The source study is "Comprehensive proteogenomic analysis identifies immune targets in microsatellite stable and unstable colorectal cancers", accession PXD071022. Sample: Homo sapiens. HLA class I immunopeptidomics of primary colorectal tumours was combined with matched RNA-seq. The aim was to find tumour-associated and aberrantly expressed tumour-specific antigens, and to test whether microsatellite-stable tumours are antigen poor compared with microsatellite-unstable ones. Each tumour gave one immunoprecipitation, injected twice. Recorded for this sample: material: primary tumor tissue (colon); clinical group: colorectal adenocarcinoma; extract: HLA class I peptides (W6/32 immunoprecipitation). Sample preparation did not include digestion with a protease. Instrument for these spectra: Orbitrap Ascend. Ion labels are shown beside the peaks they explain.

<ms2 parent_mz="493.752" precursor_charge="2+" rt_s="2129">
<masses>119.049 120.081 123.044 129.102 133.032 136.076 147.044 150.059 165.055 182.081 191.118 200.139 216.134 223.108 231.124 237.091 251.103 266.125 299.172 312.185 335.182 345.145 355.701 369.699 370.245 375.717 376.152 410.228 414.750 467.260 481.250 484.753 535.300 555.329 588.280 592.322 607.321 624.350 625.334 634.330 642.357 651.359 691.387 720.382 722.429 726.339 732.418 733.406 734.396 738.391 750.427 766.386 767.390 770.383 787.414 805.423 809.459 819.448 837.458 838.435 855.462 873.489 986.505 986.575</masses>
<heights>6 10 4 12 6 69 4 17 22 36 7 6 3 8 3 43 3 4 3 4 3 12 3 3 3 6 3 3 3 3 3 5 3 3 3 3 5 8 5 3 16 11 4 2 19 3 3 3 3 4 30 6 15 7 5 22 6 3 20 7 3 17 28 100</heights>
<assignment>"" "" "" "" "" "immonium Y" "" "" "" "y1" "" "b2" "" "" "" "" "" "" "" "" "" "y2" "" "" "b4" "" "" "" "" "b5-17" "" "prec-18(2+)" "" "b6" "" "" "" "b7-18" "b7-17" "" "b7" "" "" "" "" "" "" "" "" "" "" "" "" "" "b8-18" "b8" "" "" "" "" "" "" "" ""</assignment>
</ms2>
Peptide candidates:
#1 AKVANASYY (0.99)
PTMs: none
Intensity explained: 28%
Bonds covered: 5 of 8
Protein: U2 snRNP-associated SURP motif-containing protein (U2SURP, O15042)
Residues: 607-615
Neutral mass: 985.489 Da
Likely also present: SKHQGLVSM (2+, m/z 493.76): 150.059 y1 | 216.134 b2 | 237.091 y2 | 481.250 b4 | 651.359 b6 | 750.427 b7 | 837.458 b8